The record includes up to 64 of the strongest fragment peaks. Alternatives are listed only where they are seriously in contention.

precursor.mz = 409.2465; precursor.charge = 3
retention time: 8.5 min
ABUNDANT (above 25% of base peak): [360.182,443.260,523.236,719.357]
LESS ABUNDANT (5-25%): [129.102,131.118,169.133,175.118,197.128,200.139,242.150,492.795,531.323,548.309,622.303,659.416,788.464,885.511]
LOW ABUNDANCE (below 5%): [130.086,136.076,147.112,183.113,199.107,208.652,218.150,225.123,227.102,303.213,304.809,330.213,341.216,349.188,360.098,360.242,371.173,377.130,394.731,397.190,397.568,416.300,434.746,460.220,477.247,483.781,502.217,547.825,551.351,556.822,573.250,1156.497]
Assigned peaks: y1 at 175.118; y2 at 303.213; y3 at 416.300; y3^2+ at 208.652; y4 at 531.323; y5 at 659.416; y5^2+ at 330.213; y6 at 788.464; y6^2+ at 394.731; y7 at 885.511; y7^2+ at 443.260; y8^2+ at 492.795; y9^2+ at 556.822; b2 at 242.150; b3 at 341.216; y3-17^2+ at 200.139; y7-17^2+ at 434.746; y9-17^2+ at 548.309; b2-17 at 225.123
Suggested sequence: LQVPEKDIKR [firm]
Precursor mass error: -1.1 ppm; Backbone bonds with an ion: 9 of 9; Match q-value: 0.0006; Taxon: Eubacterium maltosivorans; Order taken from the database: none

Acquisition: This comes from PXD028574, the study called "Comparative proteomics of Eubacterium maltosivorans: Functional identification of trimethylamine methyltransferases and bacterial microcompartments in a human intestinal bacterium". The sample is from Eubacterium maltosivorans. Sample conditions: material: cells; medium: basal medium with 2.5 g/L peptone and 2.5 g/L yeast extract; time: late exponential phase. Digested with trypsin. Acquisition: HCD on Orbitrap Exploris 480.